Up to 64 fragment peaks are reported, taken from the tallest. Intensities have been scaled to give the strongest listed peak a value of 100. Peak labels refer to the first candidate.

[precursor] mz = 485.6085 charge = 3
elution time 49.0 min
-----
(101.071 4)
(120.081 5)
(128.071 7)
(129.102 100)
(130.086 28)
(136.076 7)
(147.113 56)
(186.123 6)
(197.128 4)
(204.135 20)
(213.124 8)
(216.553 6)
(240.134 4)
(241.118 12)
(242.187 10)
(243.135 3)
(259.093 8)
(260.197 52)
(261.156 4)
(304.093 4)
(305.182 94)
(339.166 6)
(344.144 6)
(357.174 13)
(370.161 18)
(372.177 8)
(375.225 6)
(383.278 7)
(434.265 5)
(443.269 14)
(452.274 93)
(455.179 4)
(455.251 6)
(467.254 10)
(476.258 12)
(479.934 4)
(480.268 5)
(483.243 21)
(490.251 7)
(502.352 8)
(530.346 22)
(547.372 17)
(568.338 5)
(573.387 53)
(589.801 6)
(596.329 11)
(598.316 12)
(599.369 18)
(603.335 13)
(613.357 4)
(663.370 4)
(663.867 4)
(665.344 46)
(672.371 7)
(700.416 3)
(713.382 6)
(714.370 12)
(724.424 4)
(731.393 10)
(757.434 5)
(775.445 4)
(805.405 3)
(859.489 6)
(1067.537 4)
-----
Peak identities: no assignments
Best hit: no peptide assigned

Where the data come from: Taxon: Mus musculus. Experimental condition: strain: NRAS-mutated mouse melanoma cells; material: cultured melanoma cells; medium: HAM F-12 with 10% fetal bovine serum; extract: anti-ARAF immunoprecipitation, on-bead tryptic digest. Peptides were generated by digestion with trypsin. The peptide ions were fragmented by HCD; the mass spectrometer was Q Exactive HF-X.